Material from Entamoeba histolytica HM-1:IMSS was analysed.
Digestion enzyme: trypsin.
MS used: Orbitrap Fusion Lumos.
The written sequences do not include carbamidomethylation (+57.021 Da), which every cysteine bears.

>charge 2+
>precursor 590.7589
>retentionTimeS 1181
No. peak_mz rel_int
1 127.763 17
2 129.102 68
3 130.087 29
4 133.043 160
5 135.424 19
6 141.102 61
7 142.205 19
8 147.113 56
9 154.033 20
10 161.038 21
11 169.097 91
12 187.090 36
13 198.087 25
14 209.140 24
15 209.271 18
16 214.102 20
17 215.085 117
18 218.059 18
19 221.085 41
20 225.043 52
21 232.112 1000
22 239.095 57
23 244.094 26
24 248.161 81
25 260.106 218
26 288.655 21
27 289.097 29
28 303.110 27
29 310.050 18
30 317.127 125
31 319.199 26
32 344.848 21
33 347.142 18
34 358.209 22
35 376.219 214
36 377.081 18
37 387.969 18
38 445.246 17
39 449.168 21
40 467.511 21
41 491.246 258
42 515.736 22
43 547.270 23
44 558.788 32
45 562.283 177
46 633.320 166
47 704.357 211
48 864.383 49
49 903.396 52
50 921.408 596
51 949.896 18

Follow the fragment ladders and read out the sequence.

The precursor's neutral mass is 1179.503 Da, given m/z 590.7589 and charge 2+.

y series, reading in from the C-terminus, initial value water plus a proton (19.018):
y1 147.113: +128.095 = K
y2 248.161: +101.048 = T
y3 319.199: +71.038 = A
y4 376.219: +57.020 = G
y5 491.246: +115.027 = tentatively D
y6 562.283: +71.037 = A
y7 633.320: +71.037 = A
y8 704.357: +71.037 = A
y9 864.383: +160.026 = C(+57.02)
y10 921.408: +57.025 = G
What remains between the final y ion and the whole peptide (MH+)? 259.10 = a gap that may be C(+57.02) + V, or M + Q (this step gives no order)

b fragments, read from the N-terminus, starting with one proton (1.007):
b2 260.106: +259.099 = a gap that may be C(+57.02) + V, or M + Q (this step gives no order)
b3 317.127: +57.021 = G

These singly charged ions give only part of the sequence: <gap 259.099>GCAAA<gap 115.027>GATK.

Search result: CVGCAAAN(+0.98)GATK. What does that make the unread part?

259.099 Da is C(+57.02)V, whose residues add up to 259.099.
115.027 Da is N(+0.98), whose residues add up to 115.027.
Calculated mass 1179.501 Da; observed 1179.503 Da.

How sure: 99%
Annotation:
  147.113 y1+
  248.161 y2+
  319.199 y3+
  376.219 y4+
  491.246 y5+
  562.283 y6+
  633.320 y7+
  704.357 y8+
  864.383 y9+
  921.408 y10+
  260.106 b2+
  317.127 b3+
  129.102 y1-H2O+
  130.087 y1-NH3+
  358.209 y4-H2O+
  903.396 y10-H2O+
  133.043 a1+
  232.112 a2+
  218.059 int. GC
  244.094 int. AN(+0.98)G
  289.097 int. GCA
  303.110 int. CAA